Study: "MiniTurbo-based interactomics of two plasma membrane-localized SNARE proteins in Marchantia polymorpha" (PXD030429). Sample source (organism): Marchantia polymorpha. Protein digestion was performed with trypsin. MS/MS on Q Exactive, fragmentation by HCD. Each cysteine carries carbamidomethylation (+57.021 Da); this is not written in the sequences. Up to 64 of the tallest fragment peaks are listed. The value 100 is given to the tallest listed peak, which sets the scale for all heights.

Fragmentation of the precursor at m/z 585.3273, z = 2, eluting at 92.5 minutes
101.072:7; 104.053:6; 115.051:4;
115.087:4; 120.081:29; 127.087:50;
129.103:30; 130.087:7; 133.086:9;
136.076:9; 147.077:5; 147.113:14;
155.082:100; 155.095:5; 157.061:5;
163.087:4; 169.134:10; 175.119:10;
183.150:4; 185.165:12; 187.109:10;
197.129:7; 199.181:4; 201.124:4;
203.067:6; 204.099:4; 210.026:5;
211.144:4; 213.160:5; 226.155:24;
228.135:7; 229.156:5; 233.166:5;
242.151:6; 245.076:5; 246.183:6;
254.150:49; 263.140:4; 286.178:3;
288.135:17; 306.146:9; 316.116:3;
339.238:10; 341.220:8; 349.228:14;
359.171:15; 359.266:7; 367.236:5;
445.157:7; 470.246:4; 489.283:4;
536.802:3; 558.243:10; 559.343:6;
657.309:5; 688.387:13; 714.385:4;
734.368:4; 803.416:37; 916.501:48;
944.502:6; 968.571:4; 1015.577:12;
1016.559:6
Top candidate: GPVIDEAELVK, confident, 99%
Calculated monoisotopic mass: 1168.6340 Da | Precursor error: +5.2 ppm | Cleavages seen: 8 of 10 | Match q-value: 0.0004
Annotation: y1 = 147.113; y2 = 246.183; y3 = 359.266; y5 = 559.343; y6 = 688.387; y7 = 803.416; y8 = 916.501; y9 = 1015.577; b2 = 155.082; b3 = 254.150; b4 = 367.236; y1-H2O = 129.103; y1-NH3 = 130.087; y2-NH3 = 229.156; b4-H2O = 349.228; a2 = 127.087; a3 = 226.155; a4 = 339.238; int(PV-CO) = 169.134; int(VI-CO) = 185.165; int(PV) = 197.129; int(VI) = 213.160; int(DE) = 245.076; int(DEA) = 316.116; int(DEAE) = 445.157